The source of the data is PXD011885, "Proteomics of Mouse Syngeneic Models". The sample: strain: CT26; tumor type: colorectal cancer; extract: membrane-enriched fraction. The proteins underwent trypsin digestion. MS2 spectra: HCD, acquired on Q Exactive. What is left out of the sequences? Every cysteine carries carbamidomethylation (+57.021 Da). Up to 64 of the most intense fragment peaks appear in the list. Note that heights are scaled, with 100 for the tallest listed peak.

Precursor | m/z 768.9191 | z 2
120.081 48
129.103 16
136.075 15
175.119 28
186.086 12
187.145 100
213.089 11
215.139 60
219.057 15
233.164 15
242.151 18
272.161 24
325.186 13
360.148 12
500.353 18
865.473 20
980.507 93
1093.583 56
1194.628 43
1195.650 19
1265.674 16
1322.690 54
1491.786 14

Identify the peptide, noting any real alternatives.
TLGATIDSYDVIIR
Certainty: 99%
Also possible: -

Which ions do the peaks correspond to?
Imm-Y: 136.08
y1: 175.12
a2: 187.15
b2: 215.14
int. LGA: 242.15
b3: 272.16
b4-H2O: 325.19
y4: 500.35
y7: 865.47
y8: 980.51
y9: 1093.58
y10: 1194.63
y11: 1265.67
y12: 1322.69

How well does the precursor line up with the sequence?
Compared with the calculated m/z (768.9170), the error amounts to +2.7 ppm.